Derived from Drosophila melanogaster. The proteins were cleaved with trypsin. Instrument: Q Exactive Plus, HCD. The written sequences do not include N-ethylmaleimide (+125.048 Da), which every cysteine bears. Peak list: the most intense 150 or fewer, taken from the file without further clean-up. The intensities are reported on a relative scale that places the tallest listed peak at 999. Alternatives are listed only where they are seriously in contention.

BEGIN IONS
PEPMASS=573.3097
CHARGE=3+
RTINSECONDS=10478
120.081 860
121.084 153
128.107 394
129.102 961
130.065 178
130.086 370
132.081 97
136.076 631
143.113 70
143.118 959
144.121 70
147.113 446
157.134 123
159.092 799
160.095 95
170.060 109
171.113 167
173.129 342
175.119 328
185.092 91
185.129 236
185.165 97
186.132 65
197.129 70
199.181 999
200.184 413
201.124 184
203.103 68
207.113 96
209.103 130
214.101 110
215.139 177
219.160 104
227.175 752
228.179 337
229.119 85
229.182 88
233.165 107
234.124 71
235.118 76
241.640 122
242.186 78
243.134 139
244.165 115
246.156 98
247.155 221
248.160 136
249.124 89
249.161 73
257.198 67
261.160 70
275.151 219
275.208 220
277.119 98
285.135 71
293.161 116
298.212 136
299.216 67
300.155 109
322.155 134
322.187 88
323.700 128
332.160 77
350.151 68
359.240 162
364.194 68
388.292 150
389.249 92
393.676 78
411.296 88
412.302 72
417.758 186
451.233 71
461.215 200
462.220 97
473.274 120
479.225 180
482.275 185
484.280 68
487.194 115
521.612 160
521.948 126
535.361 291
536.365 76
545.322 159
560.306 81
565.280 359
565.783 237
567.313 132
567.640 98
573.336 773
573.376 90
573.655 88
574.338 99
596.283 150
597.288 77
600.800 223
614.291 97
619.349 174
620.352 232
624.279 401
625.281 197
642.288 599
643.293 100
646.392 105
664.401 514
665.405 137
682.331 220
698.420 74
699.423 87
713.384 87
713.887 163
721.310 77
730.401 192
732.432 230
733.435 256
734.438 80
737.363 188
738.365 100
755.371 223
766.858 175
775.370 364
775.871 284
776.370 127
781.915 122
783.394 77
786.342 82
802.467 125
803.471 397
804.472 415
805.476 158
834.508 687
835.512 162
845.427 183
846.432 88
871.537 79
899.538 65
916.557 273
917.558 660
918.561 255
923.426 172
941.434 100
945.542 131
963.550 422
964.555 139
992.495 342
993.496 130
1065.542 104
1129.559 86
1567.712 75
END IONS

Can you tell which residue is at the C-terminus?
Lysine [K].

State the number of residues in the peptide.
A total of 14 residues.

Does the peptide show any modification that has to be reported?
Yes, as follows: acetylation on the N-terminus.

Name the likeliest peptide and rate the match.
[Acetyl]-LHADYIEGIEFLKK
Confidence in the match: 90%
Also possible: -

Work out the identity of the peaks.
129.102 = y1-H2O; 120.081 = imm F; 834.508 = y7; 136.076 = imm Y; 642.288 = b5; 664.401 = y5; 147.113 = y1; 963.550 = y8; 624.279 = b5-H2O; 128.107 = a1; 130.086 = y1-NH3; 535.361 = y4; 620.352 = y10(2+); 755.371 = b6; 275.208 = y2; 275.151 = b2-H2O; 461.215 = b4-H2O; 625.281 = b5-H2O M+1; 737.363 = b6-H2O; 417.758 = y7(2+); 482.275 = y8(2+); 479.225 = b4; 923.426 = b8-H2O; 835.512 = y7 M+1; 521.612 = y13(3+); 121.084 = imm F M+1; 388.292 = y3; 964.555 = y8 M+1; 665.405 = y5 M+1; 945.542 = y8-H2O; 323.700 = y5-H2O(2+); 521.948 = y13(3+) M+1; 781.915 = y13(2+); 473.274 = y8-H2O(2+); 293.161 = b2; 487.194 = int HADY; 300.155 = int IEG; 646.392 = y5-H2O; 643.293 = b5 M+1; 941.434 = b8; 738.365 = b6-H2O M+1; 614.291 = a5; 462.220 = b4-H2O M+1; 389.249 = y6(2+); 713.384 = y12(2+); 536.365 = y4 M+1; 451.233 = a4; 364.194 = b3; 257.198 = y2-H2O